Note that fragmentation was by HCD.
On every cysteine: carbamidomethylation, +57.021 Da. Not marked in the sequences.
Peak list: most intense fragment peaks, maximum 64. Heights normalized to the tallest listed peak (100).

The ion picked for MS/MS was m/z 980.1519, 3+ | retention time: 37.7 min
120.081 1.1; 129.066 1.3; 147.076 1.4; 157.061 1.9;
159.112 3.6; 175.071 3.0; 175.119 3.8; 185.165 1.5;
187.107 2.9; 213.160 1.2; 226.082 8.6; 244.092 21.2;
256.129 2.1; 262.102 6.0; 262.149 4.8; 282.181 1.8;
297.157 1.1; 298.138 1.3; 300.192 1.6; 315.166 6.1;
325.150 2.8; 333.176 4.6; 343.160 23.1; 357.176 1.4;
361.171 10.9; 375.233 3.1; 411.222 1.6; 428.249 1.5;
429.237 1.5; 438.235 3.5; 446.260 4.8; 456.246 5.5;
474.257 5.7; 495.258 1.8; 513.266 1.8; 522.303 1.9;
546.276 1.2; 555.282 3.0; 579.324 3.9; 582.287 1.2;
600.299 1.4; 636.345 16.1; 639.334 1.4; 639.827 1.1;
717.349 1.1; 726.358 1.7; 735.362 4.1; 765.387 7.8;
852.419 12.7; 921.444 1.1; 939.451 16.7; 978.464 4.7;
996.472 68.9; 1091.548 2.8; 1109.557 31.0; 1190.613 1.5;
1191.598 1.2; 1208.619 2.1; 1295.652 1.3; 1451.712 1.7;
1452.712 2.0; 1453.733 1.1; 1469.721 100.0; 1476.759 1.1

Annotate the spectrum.
y1 175.119, y2 262.149, y3 375.233, y4 522.303, y5 579.324, y6 636.345, y7 765.387, y8 852.419, y9 939.451, y10 996.472, y11 1109.557, y11(2+) 555.282, y12 1208.619, y13 1295.652, b5 600.299, y9-18 921.444, y10-18 978.464, y11-18 1091.548, y11-18(2+) 546.276, y12-18 1190.613, y12-17 1191.598, b5-18 582.287, b14-17 1452.712, internal-GA 129.066, internal-SS-28 147.076, internal-SS-18 157.061, internal-SV-28 159.112, internal-SS 175.071, internal-VL-28 185.165, internal-SV 187.107, internal-VL 213.160, internal-GAD 244.092, internal-SSS 262.102, internal-SVL-18 282.181, internal-SVL 300.192, internal-TAAA 315.166, internal-SSSV 361.171, F immonium 120.081

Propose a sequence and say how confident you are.
TLQEQTAAARGADRSSSVLGSSEGGFLSR
Assignment confidence: good
Competing matches: none

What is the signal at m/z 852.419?
m/z 852.419 is identified as y8, representing the last 8 residues (SEGGFLSR), charge 1+.

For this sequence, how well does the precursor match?
Expected m/z 980.1586; deviation -6.9 ppm.

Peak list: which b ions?
b5.